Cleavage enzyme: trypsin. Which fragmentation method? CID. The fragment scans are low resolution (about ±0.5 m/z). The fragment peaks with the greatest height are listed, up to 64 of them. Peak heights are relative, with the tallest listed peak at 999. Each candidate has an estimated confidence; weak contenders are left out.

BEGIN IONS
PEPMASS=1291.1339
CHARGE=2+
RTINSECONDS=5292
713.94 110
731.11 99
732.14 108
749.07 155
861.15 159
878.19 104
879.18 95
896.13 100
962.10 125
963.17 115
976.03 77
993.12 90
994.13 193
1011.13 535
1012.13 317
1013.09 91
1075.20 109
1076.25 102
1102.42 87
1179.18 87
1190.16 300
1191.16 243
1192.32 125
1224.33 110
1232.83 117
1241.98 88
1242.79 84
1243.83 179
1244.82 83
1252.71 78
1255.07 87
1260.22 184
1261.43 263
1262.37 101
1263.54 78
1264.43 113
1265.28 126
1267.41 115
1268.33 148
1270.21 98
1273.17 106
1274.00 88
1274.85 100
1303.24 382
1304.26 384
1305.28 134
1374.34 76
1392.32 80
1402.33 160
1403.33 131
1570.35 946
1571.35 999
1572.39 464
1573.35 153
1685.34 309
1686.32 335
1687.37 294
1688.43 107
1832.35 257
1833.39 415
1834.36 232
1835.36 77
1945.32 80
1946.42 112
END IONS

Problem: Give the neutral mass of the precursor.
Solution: That works out to 2580.253 Da: (m/z − 1.00728) × 2.

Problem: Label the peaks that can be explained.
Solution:
- y14 M+1, 1571.35
- y14, 1570.35
- b9, 1011.13
- y11 M+1, 1304.26
- y11, 1303.24
- b9 M+1, 1012.13
- y10, 1190.16
- b12-17, 1261.43
- y10 M+1, 1191.16
- b9-17, 994.13
- b12-18, 1260.22
- y12, 1402.33
- y7, 861.15
- b7, 749.07
- y12 M+1, 1403.33
- y8, 962.10
- y9, 1075.20
- b7-17, 732.14
- b8-18, 878.19
- b12-17 M+1, 1262.37
- b8, 896.13
- b7-18, 731.11
- b9-18, 993.12
- y20^2, 1102.42
- b11, 1179.18
- b13-17, 1374.34

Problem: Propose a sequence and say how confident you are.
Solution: VYDNGSIFDPAVLDLTDEDLLEK (0.99)

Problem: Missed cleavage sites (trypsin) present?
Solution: Zero.

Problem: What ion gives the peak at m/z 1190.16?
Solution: What appears at m/z 1190.16 is y10, namely the last 10 residues (DLTDEDLLEK), charge 1+.